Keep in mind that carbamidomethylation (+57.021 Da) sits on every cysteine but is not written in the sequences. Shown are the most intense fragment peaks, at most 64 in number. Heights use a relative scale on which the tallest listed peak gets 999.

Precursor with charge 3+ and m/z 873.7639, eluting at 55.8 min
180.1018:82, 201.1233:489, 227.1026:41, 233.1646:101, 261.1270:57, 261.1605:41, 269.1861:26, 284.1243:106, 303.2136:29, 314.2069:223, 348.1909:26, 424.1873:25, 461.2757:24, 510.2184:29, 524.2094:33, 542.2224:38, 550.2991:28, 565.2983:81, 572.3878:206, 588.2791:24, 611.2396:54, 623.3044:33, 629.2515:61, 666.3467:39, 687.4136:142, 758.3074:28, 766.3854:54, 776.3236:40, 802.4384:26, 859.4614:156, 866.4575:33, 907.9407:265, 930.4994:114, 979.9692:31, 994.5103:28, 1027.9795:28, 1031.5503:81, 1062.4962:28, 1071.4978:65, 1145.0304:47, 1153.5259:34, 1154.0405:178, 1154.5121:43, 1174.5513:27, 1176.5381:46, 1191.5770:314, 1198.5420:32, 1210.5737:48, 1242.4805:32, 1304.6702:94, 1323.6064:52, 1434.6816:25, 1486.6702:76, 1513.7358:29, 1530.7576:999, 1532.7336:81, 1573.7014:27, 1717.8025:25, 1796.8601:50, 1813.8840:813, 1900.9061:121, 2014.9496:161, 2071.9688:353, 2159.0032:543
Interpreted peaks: 303.2136 [y2 +KR]; 572.3878 [y5 +GLV]; 687.4136 [y6 +D]; 802.4384 [y7 +D]; 859.4614 [y8 +G]; 930.4994 [y9 +A]; 1031.5503 [y10 +T]; 1191.5770 [y11 +C]; 1304.6702 [y12 +I]; 1530.7576 [y14 +PE]; 1813.8840 [y17 +PGE]; 1900.9061 [y18 +S]; 2014.9496 [y20 +GG]; 2071.9688 [y21 +G]; 2159.0032 [y22 +S]; 201.1233 [b2 +TV]; 314.2069 [b3 +I]; 461.2757 [b4 +F]; 1174.5513 [y11-17]; 1513.7358 [y14-17]; 1796.8601 [y17-17]; 1027.9795 [y21-17^2+]; 1145.0304 [y23-17^2+]; 227.1026 [int EP]; 233.1646 [int IF-28]; 261.1605 [int IF]; 284.1243 [int PGE]; 348.1909 [int IFS]; 510.2184 [int PGEPE]; 623.3044 [int PGEPEI]
Ranked matches:
#1 TVIFSGGGSPGEPEICTAGDDGLVKR | 99%
Modifications: only the fixed ones; Elemental formula: C111H179N31O40S; Calculated monoisotopic mass: 2618.2646 Da; Mass error: +2.0 ppm; Bonds covered: 17 of 25; Observed mass: 2618.270 Da

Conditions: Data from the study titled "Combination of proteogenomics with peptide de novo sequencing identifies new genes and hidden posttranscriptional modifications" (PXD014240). The biological source of the sample is Sordaria macrospora. The sample: strain: R19027 (wild type); genotype: wild type; genome: PRJNA391581; material: mycelium; time: 7 days; medium: BMM liquid medium; method: trypsin digestion, pH 8. Digestion of the proteins employed trypsin.